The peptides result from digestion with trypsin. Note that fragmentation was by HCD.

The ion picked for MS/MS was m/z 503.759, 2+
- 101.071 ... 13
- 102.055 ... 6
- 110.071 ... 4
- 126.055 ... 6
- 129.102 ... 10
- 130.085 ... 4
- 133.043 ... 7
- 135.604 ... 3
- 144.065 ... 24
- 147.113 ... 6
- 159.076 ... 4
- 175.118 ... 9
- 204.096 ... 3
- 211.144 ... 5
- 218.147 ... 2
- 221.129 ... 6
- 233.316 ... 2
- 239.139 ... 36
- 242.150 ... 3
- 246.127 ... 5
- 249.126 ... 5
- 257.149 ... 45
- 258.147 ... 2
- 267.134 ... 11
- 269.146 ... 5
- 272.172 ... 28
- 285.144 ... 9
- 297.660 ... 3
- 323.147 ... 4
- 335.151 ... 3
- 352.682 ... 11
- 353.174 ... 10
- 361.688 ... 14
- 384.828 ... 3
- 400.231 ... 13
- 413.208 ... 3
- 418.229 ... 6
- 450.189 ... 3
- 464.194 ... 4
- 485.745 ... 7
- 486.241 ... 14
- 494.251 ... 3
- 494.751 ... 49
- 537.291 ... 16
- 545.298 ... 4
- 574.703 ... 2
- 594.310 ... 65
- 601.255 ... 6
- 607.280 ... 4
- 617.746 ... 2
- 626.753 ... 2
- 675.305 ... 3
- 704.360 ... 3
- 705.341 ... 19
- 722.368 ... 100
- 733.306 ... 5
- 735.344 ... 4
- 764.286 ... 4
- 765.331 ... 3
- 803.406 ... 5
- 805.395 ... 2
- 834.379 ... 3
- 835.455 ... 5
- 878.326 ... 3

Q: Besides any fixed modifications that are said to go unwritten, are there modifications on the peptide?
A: Yes, it bears acetylation on the N-terminus.

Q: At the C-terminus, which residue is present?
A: R, arginine.

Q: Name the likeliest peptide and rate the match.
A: (+42.01)-EIQGHQPR
Match probability: 0.99

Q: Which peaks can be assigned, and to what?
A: 101.071 is Q immonium | 102.055 is E immonium | 110.071 is H immonium | 144.065 is a1 | 175.118 is y1 | 242.150 is internal IQ | 257.149 is a2 | 267.134 is b2-H2O | 269.146 is y4++ | 272.172 is y2 | 285.144 is b2 | 297.660 is y5++ | 323.147 is internal QGH | 353.174 is y6-NH3++ | 361.688 is y6++ | 400.231 is y3 | 413.208 is b3 | 418.229 is y7++ | 494.751 is precursor-H2O++ | 537.291 is y4 | 594.310 is y5 | 607.280 is b5 | 705.341 is y6-NH3 | 722.368 is y6 | 735.344 is b6 | 835.455 is y7

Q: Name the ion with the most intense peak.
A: m/z 722.368 is y6: the last 6 residues (QGHQPR), charge 1+.